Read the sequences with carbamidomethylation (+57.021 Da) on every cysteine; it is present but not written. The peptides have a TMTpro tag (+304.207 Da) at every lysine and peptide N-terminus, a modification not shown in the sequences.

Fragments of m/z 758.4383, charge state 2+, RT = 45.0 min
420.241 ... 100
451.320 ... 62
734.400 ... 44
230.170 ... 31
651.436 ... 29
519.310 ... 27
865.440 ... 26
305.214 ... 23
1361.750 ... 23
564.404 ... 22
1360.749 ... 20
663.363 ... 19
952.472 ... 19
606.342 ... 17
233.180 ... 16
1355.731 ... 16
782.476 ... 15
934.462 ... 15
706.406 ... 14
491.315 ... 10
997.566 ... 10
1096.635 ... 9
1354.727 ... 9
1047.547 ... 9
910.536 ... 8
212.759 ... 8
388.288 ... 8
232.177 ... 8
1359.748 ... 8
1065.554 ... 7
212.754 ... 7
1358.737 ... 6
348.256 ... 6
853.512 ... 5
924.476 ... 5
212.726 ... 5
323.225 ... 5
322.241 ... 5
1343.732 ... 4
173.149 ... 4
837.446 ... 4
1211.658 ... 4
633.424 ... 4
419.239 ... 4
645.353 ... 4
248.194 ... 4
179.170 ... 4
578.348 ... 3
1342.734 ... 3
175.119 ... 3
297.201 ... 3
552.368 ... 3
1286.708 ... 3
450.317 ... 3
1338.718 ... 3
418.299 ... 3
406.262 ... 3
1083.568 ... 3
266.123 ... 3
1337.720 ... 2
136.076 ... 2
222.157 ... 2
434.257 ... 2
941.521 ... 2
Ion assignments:
m/z 420.241: b1
m/z 451.320: y1
m/z 734.400: b5
m/z 651.436: y3
m/z 519.310: b2
m/z 865.440: b6
m/z 305.214: tag ion
m/z 564.404: y2
m/z 663.363: b4
m/z 952.472: b7
m/z 606.342: b3
m/z 782.476: y4
m/z 934.462: b7-H2O
m/z 706.406: a5
m/z 491.315: a2
m/z 997.566: y7
m/z 1096.635: y8
m/z 1047.547: b8-H2O
m/z 910.536: y6
m/z 1065.554: b8
m/z 853.512: y5
m/z 924.476: a7
m/z 837.446: a6
m/z 633.424: y3-H2O
m/z 645.353: b4-H2O
m/z 578.348: a3
Match: DVSGAMSLK
ID confidence: 99%
Calculated monoisotopic mass: 1514.8624 Da
Mass error: -0.2 ppm
Matched intensity: 68%
Bond coverage: 8 of 8

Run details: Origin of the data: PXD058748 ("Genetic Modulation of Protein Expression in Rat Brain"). Species of origin: Rattus norvegicus. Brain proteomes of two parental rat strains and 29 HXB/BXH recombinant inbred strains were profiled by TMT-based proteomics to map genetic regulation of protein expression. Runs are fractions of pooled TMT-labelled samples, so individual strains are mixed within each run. Sample conditions: material: whole brain. Enzyme used for proteolysis: trypsin. The peptide ions were fragmented by HCD; the mass spectrometer was Orbitrap Fusion.